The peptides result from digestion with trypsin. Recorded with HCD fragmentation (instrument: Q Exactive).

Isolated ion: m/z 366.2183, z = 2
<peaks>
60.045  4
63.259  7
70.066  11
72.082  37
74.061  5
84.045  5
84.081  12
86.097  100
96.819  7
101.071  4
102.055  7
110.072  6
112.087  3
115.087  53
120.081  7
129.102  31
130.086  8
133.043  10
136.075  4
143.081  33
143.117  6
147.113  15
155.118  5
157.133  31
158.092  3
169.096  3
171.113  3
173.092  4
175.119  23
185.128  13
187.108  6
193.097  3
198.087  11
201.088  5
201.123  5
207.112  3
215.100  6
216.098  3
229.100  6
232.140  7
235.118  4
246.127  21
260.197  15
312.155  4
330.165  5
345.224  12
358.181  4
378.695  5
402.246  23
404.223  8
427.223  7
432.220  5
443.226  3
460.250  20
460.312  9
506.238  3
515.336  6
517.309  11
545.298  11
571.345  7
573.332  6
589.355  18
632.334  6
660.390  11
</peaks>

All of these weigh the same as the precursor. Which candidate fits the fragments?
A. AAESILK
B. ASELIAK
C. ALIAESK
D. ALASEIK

The peptide is AAESILK (A). The b and y ion matches total 6 for A, 2 for B, 3 for C and 4 for D.

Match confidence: 98%
Fragment ions: 60.05 (immonium S), 84.05 (immonium E-H2O), 84.08 (immonium K-NH3), 86.10 (immonium L/I), 102.06 (immonium E), 115.09 (a2+), 129.10 (y1-H2O+), 130.09 (y1-NH3+), 143.08 (b2+), 147.11 (y1+), 260.20 (y2+), 312.16 (int. ESI-H2O), 330.17 (int. ESI), 460.31 (y4+), 571.35 (y5-H2O+), 589.36 (y5+), 660.39 (y6+)